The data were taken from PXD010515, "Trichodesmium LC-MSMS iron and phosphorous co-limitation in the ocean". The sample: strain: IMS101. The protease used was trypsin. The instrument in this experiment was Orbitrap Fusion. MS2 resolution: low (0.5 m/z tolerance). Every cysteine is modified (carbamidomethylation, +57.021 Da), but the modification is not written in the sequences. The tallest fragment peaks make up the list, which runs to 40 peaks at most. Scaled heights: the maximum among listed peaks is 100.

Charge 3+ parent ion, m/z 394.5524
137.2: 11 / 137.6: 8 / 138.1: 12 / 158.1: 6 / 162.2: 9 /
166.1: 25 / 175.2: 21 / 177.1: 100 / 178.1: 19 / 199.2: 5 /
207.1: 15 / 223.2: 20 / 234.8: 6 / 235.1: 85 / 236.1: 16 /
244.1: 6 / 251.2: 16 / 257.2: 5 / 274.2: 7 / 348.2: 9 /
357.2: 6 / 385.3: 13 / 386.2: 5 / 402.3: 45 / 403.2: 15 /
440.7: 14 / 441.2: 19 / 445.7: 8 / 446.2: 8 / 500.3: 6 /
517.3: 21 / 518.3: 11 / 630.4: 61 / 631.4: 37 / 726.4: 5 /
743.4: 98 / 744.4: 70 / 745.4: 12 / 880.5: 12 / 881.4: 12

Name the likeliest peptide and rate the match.
GFPHLIDQVR
Match probability: 99%

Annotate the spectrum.
177.1 (a2+); 743.4 (y6+); 630.4 (y5+); 402.3 (y3+); 175.2 (y1+); 517.3 (y4+); 441.2 (y7++); 403.2 (y3+ isotope); 385.3 (y3-NH3+); 880.5 (y7+); 137.6 (y2++); 445.7 (b8-H2O++); 158.1 (y1-NH3+); 500.3 (y4-NH3+); 257.2 (y2-NH3+); 726.4 (y6-NH3+)

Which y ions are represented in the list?
y1, y2, y3, y4, y5, y6 and y7.

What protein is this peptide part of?
Cob(I)yrinic acid a,c-diamide adenosyltransferase (Tery_4685, Q10VS5), residues 81 to 90.

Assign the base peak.
The annotation at m/z 177.1 is a2+, which stands for the first 2 residues (GF), charge 1+, minus CO.

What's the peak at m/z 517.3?
What appears at m/z 517.3 is y4+, namely the last 4 residues (DQVR), charge 1+.